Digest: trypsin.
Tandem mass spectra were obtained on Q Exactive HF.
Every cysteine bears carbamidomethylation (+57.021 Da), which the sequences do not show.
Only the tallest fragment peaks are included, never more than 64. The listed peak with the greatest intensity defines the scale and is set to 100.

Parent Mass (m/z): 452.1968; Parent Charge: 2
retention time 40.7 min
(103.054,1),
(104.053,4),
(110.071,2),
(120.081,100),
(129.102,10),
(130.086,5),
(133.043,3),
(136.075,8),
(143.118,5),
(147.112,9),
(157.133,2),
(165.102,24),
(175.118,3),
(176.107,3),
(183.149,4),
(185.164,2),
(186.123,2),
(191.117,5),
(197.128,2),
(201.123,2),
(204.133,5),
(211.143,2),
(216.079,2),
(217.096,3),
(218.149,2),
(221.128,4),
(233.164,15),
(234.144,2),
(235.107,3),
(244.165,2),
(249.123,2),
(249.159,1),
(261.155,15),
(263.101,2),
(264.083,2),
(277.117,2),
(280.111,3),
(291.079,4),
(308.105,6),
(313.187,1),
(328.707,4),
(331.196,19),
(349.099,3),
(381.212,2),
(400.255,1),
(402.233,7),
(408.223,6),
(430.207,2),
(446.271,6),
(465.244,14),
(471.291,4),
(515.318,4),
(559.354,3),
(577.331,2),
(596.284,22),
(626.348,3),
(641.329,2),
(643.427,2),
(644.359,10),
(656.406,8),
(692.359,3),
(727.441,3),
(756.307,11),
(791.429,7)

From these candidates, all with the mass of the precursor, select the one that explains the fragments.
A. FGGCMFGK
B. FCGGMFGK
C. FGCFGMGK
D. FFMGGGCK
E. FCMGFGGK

Choose E, FCMGFGGK. Number of matched b and y ions: 3 for A, 5 for B, 3 for C, 2 for D and 8 for E.

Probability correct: 0.99
Fragment assignments: imm. F (120.081), y6 (596.284), y3 (261.155), y5 (465.244), y7 (756.307), y1-18 (129.102), y1 (147.112), y4 (408.223), b2 (308.105), y2 (204.133), y1-17 (130.086), imm. M (104.053), a2 (280.111), imm. C(cam) (133.043), internal CMG (349.099), y2-18 (186.123)